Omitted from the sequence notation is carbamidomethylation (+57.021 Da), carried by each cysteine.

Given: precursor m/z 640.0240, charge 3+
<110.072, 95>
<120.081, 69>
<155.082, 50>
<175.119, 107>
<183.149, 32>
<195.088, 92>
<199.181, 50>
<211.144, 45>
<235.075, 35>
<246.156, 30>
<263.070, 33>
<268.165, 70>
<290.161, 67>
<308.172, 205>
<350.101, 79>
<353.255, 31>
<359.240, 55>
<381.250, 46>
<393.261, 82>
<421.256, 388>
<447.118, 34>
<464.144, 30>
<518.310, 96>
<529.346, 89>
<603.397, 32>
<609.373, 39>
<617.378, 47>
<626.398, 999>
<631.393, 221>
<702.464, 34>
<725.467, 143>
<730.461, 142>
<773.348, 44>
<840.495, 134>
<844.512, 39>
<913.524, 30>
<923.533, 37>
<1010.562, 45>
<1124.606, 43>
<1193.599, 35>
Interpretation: HGLIPLVNSM(+15.99)DVPGILAR (high)
Molecular formula: C85H144N24O24S
Precursor error: -0.2 ppm
Share of listed intensity explained: 93%
Cleavages seen: 14 of 17
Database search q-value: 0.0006
Measured neutral mass: 1917.050 Da
Assigned peaks:
626.398,y6
421.256,b4
631.393,b6
308.172,b3
725.467,y7
730.461,b7
840.495,y8
175.119,y1
518.310,b5
110.072,immonium H
195.088,b2
529.346,y5
393.261,a4
350.101,internal-SM(+15.99)D
268.165,internal-PGI
290.161,b3-H2O
359.240,y3
155.082,internal-PG
381.250,internal-GLIP
211.144,internal-IP
1010.562,y10-CH4SO
1124.606,y11-CH4SO
844.512,b8
609.373,y6-NH3
923.533,y9-CH4SO
235.075,internal-SM(+15.99)
1193.599,b11
702.464,a7
263.070,internal-M(+15.99)D
183.149,internal-IP-CO
603.397,a6
464.144,internal-NSM(+15.99)D
246.156,y2
913.524,b9-H2O

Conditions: The study covers Spodoptera frugiperda and Trichoplusia ni. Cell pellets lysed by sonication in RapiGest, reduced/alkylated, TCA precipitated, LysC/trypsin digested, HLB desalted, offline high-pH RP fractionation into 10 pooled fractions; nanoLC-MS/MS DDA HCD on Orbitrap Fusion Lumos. Sample conditions: strain: Sf21; material: cells; extract: tryptic peptides, high pH reversed-phase prefractionated; method: MaxQuant Andromeda peak list, HCD FTMS. Proteins were digested with trypsin. The software merged each recognised isotope cluster into one peak at charge 1.